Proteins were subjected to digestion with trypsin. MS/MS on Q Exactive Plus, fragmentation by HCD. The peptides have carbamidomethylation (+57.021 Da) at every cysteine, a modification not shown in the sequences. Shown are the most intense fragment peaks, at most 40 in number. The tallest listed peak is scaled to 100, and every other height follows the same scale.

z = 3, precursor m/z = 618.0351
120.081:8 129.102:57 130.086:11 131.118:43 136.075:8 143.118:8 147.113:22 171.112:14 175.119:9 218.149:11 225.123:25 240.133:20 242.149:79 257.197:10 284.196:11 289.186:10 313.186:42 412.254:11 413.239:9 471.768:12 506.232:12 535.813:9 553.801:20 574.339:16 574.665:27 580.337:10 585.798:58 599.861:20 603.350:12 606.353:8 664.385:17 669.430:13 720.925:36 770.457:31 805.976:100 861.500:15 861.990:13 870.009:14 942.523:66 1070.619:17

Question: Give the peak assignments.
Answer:
- 147.11: y1 +K
- 218.15: y2 +A
- 289.19: y3 +A
- 603.35: y7
- 942.52: y10 +PEL
- 471.77: y10^2+
- 1070.62: y11 +K
- 535.81: y11^2+
- 599.86: y12^2+ +K
- 664.39: y13^2+ +E
- 720.93: y14^2+ +I
- 770.46: y15^2+ +V
- 805.98: y16^2+ +A
- 870.01: y17^2+ +Q
- 580.34: y17^3+
- 242.15: b2 +IQ
- 313.19: b3 +A
- 412.25: b4 +V
- 129.10: y1-18
- 130.09: y1-17
- 861.50: y17-17^2+
- 225.12: b2-17
- 143.12: internal AV-28
- 171.11: internal AV
- 257.20: internal KK
- 284.20: internal AVI
- 413.24: internal AVIE

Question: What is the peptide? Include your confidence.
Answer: IQAVIEKKPELSGAVAAK (confident)